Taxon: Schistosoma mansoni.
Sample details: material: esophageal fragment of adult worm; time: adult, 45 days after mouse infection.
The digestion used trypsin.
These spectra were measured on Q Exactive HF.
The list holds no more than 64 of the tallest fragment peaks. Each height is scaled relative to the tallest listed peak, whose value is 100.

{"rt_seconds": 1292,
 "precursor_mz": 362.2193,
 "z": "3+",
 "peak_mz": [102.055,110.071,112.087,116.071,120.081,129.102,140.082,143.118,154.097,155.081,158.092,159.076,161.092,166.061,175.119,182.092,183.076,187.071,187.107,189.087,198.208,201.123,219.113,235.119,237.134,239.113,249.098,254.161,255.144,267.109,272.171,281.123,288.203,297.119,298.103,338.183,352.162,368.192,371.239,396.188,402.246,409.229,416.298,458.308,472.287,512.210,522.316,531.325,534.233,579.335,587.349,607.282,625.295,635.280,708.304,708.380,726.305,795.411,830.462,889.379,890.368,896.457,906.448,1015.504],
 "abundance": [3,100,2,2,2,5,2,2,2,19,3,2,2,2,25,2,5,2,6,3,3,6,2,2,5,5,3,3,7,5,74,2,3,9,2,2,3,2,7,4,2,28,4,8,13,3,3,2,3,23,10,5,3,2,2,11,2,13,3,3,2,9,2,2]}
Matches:
1. KKENLTVPR (0.99)
PTMs: none | Chemical formula: C47H85N15O14 | Theoretical neutral mass: 1083.6400 Da | Matched intensity: 28% | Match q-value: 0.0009
Annotation: 272.17 y2 | 175.12 y1 | 472.29 y4 | 255.14 y2-NH3 | 371.24 y3 | 129.10 b2++ | 254.16 y2-H2O | 158.09 y1-NH3 | 102.06 immonium E | 112.09 immonium R-NH3
Probably co-isolated: QADVHTSEGLHPR, 4+, precursor 362.43. Ions: 409.23 y3 | 522.32 y4 | 579.34 y5 | 708.38 y6 | 795.41 y7 | 896.46 y8